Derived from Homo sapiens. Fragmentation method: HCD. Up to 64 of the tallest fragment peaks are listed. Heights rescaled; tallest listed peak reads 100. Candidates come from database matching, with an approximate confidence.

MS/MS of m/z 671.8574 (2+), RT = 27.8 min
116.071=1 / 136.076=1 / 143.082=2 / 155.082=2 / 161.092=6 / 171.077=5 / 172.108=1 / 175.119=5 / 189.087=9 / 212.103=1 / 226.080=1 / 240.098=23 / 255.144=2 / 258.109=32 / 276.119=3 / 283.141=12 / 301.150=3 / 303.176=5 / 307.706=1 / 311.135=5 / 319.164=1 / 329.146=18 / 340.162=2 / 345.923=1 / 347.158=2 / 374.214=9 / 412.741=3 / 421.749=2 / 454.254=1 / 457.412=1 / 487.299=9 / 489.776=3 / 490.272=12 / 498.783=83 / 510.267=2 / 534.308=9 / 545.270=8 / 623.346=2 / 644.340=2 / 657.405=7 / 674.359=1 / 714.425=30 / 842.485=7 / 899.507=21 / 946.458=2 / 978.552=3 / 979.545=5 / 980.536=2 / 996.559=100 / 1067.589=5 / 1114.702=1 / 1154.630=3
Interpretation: STSAPGQGGILAQR
Confidence: firm, 99%
Other contenders: none found
Elemental formula: C55H95N19O20
Monoisotopic mass: 1341.7001 Da
Mass error: +0.1 ppm
Intensity explained: 82%
Bond coverage: 11 of 13
Taxon: Homo sapiens
Precursor neutral mass: 1341.700 Da
Stretches of unproven order: S1-T2, G9-I10
Marked peaks:
| m/z | ion |
|---|---|
| 996.56 | y10 |
| 498.78 | y10^2 |
| 258.11 | b3-H2O |
| 714.43 | y7 |
| 899.51 | y9 |
| 329.15 | b4-H2O |
| 490.27 | y10-NH3^2 |
| 283.14 | PGQ internal |
| 374.21 | y3 |
| 189.09 | b2 |
| 487.30 | y4 |
| 842.49 | y8 |
| 657.41 | y6 |
| 161.09 | a2 |
| 175.12 | y1 |
| 171.08 | b2-H2O |
| 303.18 | y2 |
| 1067.59 | y11 |
| 1154.63 | y12 |
| 276.12 | b3 |
| 421.75 | y8^2 |
| 155.08 | PG internal |
| 510.27 | PGQGGI internal |
| 340.16 | PGQG internal |
| 347.16 | b4 |
| 319.16 | a4 |